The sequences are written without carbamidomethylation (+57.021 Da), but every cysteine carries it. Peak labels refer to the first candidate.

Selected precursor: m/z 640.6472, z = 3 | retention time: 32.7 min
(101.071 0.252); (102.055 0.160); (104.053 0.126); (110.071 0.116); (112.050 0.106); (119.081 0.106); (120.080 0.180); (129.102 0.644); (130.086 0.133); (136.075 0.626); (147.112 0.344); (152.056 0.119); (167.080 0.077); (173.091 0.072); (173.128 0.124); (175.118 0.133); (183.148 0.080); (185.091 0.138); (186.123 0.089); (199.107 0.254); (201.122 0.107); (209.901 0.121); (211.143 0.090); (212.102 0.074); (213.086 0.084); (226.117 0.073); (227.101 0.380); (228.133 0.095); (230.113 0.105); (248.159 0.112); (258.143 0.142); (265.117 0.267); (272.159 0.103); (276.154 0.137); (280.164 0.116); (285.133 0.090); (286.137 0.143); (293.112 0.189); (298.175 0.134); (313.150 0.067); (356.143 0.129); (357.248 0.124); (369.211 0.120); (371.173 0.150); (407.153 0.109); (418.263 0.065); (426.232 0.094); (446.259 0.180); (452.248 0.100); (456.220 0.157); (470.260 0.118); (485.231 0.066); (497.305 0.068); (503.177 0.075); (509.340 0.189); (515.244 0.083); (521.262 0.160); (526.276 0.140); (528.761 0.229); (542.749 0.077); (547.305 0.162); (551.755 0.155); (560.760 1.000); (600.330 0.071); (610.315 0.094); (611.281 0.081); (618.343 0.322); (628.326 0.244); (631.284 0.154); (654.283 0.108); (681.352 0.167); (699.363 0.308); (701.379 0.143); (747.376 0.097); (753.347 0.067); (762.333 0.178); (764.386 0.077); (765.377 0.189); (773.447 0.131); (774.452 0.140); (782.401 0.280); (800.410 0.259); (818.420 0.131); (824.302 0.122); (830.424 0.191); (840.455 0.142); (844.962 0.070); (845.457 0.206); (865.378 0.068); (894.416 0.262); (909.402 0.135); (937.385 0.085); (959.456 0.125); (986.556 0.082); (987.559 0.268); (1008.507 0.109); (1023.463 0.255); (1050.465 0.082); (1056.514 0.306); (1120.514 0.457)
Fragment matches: 147.112: y1 +K; 276.154: y2 +E; 446.259: y4 +GL; 547.305: y5 +T; 618.343: y6 +A; 765.377: y7 +M[+15.9949]; 894.416: y8 +E; 1023.463: y9 +E; 1120.514: y10 +P; 560.760: y10²⁺; 611.281: y11²⁺ +T; 515.244: b5; 628.326: b6 +I; 699.363: b7 +A; 800.410: b8 +T; 129.102: y1-H2O; 130.086: y1-NH3; 258.143: y2-H2O; 600.330: y6-H2O; 701.379: y7-CH4SO; 830.424: y8-CH4SO; 1056.514: y10-CH4SO; 528.761: y10-CH4SO²⁺; 551.755: y10-H2O²⁺; 313.150: b3-H2O; 610.315: b6-H2O; 681.352: b7-H2O; 782.401: b8-H2O; 212.102: int. ATG-H2O; 230.113: int. ATG; 272.159: int. SIA; 280.164: int. PSI-H2O; 298.175: int. PSI; 356.143: int. PEE; 369.211: int. PSIA; 470.260: int. PSIAT; 503.177: int. PEEM[+15.9949]; 102.055: imm E; 104.053: imm M
Possible peptides:
1. DSKPSIATPEEM[+15.9949]ATGLEK	99%
Calculated mass: 1918.9194 Da
Precursor error: +0.2 ppm
Bond coverage: 12 of 17
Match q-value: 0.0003
Protein: Cytochrome c oxidase subunit 5B, mitochondrial-like (LOC116293576, A0A6P8HW62)

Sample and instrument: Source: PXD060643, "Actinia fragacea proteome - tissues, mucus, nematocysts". The analysed material came from Actinia fragacea. The sample: extract: SDT buffer protein extract, trypsin digest. The protease here was trypsin. What were the spectra measured on? Q Exactive HF.